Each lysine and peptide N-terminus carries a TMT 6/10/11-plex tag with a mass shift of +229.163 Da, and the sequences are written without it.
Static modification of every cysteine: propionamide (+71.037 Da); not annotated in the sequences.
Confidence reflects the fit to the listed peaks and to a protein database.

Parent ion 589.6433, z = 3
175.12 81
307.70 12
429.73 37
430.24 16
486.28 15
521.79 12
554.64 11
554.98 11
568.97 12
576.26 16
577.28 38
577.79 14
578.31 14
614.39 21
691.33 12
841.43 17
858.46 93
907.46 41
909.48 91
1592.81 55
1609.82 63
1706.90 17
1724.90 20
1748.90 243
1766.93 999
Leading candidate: RLDEDLAGYCRR - 0.99
Elemental formula: C71[13C]4H124N23[15N]O23S; Error: -0.9 ppm; Intensity explained: 76%; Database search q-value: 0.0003; From protein: 2',3'-cyclic-nucleotide 3'-phosphodiesterase (Cnp, P16330); Position in protein: 102-113; Observed mass: 1765.908 Da; Order taken from the database: L2-D3, E4-D5, G8-R11
Ion assignments: 1766.93 precursor; 858.46 b5; 909.48 y7; 175.12 y1; 1592.81 b11; 577.28 y9++; 429.73 b5++; 614.39 b3; 841.43 b5-NH3; 486.28 b6++; 521.79 b7++; 307.70 b3++; 691.33 y11++

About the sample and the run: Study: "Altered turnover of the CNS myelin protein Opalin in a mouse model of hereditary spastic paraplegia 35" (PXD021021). Species: Mus musculus. The sample: material: brain myelin; mixed conditions: wild type and FA2H knockout at 6, 13 and 17 months. Proteins were proteolysed with trypsin. Instrument of acquisition: LTQ Orbitrap Velos. These are deconvoluted peaks, so an ion of higher charge, the precursor included, can appear at its 1+ m/z.